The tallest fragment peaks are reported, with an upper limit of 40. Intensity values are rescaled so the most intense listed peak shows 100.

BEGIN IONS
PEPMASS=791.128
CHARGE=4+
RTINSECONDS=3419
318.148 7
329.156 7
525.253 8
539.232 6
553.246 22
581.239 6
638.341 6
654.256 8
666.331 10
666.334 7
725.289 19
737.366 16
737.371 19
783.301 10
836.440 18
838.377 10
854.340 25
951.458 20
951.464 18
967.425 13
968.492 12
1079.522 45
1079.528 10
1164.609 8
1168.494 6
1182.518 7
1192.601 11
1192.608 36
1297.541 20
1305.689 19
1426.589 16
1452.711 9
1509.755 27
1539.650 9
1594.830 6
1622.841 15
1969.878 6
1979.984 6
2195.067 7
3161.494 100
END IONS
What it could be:
- RGDSHLAVDQLLM[Oxidation]GLLEDSQIADC[Glutathione]LK (prob. 0.85)
- other (prob. 0.15)
Calculated monoisotopic mass: 3160.4839 Da
Bond coverage: 18 of 25
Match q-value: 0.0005
Order taken from the database: R1-D3, S4-H5, S19-Q20, D23-K26
Peak labels: 783.301 y4+, 854.340 y5+, 967.425 y6+, 1182.518 y8+, 1297.541 y9+, 1426.589 y10+, 1539.650 y11+, 1969.878 y15+, 329.156 b3+, 553.246 b5+, 666.331 b6+, 737.371 b7+, 836.440 b8+, 951.464 b9+, 1079.522 b10+, 1192.608 b11+, 1305.689 b12+, 1452.711 b13+, 1509.755 b14+, 1622.841 b15+, 1979.984 b18+, 2195.067 b20+, 539.232 y7-H2O++, 525.253 a5+, 638.341 a6+, 1164.609 a11+, 1594.830 a15+, 3161.494 parent+, 318.148 LM[Oxidation]G internal

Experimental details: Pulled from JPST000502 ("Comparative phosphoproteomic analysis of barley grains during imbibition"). Conditions of this sample: organism: Hordeum vulgare; strain: Golden Promise; material: embryo; extract: phosphopeptide enrichment (HAMMOC, titania). Enzyme used for proteolysis: trypsin. Analysis was carried out on TripleTOF 5600.